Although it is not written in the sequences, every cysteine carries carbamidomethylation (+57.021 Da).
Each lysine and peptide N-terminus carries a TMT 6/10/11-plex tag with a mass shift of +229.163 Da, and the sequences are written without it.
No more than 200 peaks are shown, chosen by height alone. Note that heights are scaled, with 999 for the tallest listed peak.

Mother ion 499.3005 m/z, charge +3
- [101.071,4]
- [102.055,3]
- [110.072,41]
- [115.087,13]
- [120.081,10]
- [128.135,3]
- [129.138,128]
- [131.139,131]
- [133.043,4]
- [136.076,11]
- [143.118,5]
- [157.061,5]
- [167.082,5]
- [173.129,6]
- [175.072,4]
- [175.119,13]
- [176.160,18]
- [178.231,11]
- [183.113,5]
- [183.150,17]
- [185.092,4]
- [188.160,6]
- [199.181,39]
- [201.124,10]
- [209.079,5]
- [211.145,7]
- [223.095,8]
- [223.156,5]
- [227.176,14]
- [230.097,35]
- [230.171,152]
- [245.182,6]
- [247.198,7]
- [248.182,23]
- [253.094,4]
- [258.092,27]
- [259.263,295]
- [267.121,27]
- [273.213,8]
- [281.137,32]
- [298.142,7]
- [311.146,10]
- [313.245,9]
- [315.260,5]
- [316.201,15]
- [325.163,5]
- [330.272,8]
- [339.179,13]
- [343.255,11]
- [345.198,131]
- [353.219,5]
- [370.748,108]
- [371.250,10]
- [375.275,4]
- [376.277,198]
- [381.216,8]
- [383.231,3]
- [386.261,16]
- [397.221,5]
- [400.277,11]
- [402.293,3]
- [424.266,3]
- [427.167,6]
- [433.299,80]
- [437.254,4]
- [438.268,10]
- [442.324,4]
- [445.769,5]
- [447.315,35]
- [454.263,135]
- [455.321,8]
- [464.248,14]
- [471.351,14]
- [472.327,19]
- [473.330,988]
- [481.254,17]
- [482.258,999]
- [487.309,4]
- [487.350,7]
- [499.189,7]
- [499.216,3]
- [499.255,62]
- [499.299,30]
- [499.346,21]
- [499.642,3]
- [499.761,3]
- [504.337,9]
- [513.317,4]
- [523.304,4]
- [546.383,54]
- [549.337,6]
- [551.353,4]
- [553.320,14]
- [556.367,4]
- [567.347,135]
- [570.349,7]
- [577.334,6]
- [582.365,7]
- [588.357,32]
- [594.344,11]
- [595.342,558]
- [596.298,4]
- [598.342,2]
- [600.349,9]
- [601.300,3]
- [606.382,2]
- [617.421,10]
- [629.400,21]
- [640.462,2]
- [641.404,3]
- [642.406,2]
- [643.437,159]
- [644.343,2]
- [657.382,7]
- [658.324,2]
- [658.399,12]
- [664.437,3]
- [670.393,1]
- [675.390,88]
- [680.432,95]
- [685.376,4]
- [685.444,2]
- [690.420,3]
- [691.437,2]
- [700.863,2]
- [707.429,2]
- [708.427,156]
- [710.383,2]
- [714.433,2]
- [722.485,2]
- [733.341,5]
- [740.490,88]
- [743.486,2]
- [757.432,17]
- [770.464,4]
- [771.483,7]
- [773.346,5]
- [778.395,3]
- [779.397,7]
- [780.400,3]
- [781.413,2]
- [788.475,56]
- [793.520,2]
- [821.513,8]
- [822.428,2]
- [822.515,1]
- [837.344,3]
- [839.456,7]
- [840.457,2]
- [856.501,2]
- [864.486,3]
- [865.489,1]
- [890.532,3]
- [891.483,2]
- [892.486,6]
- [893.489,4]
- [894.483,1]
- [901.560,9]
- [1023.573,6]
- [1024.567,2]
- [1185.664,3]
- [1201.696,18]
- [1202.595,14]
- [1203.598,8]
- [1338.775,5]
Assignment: DHIIISDPK (firm)
Modifications: only the fixed ones
Calculated monoisotopic mass: 1494.8812 Da
Explained intensity: 70%
Precursor neutral mass: 1494.880 Da
Residues whose order the peaks leave open: none
Peak annotations:
imm(H)	110.072
tag reporter	128.135
tag reporter	129.138
tag reporter	131.139
int(IS-CO)	173.129
int(IS-H2O)	183.113
int(II-CO)	199.181
int(IS)	201.124
int(II)	227.176
tag ion	230.171
b1	345.198
y1	376.277
b6-H2O(2+)	445.769
a2	454.263
y2-H2O	455.321
b2-H2O	464.248
y2	473.330
b2	482.258
precursor(3+)	499.299
a3	567.347
y3-H2O	570.349
b3-H2O	577.334
y3	588.357
b3	595.342
y4-H2O	657.382
y4	675.390
a4	680.432
b4-H2O	690.420
b4	708.427
y5-H2O	770.464
y5	788.475
a5	793.520
b5	821.513
b5 isotope	822.515
b6-H2O	890.532
y6	901.560
b7	1023.573

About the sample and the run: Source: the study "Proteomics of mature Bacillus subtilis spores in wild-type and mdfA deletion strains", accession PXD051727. Sample from Bacillus subtilis PY79. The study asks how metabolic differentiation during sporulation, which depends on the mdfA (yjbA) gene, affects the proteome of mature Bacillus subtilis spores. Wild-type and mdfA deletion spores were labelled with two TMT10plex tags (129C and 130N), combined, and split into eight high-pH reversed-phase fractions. Sample details: strain: PY79; material: mature spores; extract: high pH reversed-phase peptide fraction; fraction: 3. The protein sample was treated with trypsin for digestion. The instrument was Orbitrap Fusion.